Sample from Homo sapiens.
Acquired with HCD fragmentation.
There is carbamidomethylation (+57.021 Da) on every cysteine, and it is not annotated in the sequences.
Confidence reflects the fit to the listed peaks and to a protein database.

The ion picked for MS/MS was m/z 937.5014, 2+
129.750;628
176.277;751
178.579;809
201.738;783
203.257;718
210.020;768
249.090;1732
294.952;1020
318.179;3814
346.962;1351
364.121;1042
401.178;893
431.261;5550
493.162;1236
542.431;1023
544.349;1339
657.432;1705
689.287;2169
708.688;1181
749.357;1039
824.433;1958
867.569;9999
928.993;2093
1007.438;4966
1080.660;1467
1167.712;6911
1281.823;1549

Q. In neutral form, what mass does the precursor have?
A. 1872.988 Da, where the mass equals 2 times (m/z − 1.00728).

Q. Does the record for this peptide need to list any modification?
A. Affirmative: oxidation on M1.

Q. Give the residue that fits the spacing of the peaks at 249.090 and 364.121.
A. The gap equals 115.031 and corresponds to aspartate (D), which has a residue mass of 115.027.

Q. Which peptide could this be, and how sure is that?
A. M(+15.99)TDETISNVPILILGNK (99%)

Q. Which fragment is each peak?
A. y8 = 867.569, y11 = 1167.712, y4 = 431.261, b9 = 1007.438, y3 = 318.179, b6-H2O = 689.287, precursor-NH3++ = 928.993, b2 = 249.090, y6 = 657.432, y5 = 544.349, b4 = 493.162, b3 = 364.121